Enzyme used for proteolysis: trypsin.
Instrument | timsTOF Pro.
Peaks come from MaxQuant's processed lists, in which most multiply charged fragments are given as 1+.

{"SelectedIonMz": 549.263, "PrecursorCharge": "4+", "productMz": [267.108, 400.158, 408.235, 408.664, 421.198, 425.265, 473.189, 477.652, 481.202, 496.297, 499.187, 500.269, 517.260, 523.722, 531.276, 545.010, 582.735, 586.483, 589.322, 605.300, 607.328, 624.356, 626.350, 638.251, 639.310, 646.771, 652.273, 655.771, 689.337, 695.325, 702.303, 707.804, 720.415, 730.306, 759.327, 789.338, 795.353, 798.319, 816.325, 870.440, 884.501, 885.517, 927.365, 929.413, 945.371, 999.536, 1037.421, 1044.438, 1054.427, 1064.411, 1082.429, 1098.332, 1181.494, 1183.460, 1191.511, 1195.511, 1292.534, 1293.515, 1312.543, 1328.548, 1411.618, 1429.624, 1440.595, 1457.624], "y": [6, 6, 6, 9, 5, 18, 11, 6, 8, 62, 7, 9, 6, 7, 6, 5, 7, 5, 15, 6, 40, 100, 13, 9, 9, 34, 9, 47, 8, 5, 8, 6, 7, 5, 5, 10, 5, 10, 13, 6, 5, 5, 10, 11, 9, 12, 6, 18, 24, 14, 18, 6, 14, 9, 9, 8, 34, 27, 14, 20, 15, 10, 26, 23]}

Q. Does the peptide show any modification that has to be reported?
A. None.

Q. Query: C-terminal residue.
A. Arginine (R).

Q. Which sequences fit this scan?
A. EHDYRDEHLDFIQAHLR
Match confidence: confident
Alternative assignments: none

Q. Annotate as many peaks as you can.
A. [(267.108, "b2"), (400.158, "b6-NH3²⁺"), (408.235, "y3-NH3"), (408.664, "b6²⁺"), (425.265, "y3"), (473.189, "b7²⁺"), (496.297, "y4"), (500.269, "y8²⁺"), (545.010, "prec-NH3⁴⁺"), (607.328, "y5-NH3"), (624.356, "y5"), (646.771, "b10-H2O²⁺"), (655.771, "b10²⁺"), (720.415, "y6-NH3"), (798.319, "b6-H2O"), (816.325, "b6"), (884.501, "y7"), (927.365, "b7-H2O"), (945.371, "b7"), (999.536, "y8"), (1054.427, "a8"), (1064.411, "b8-H2O"), (1082.429, "b8"), (1195.511, "b9"), (1292.534, "b10-H2O"), (1293.515, "b10-NH3"), (1440.595, "b11-NH3"), (1457.624, "b11")]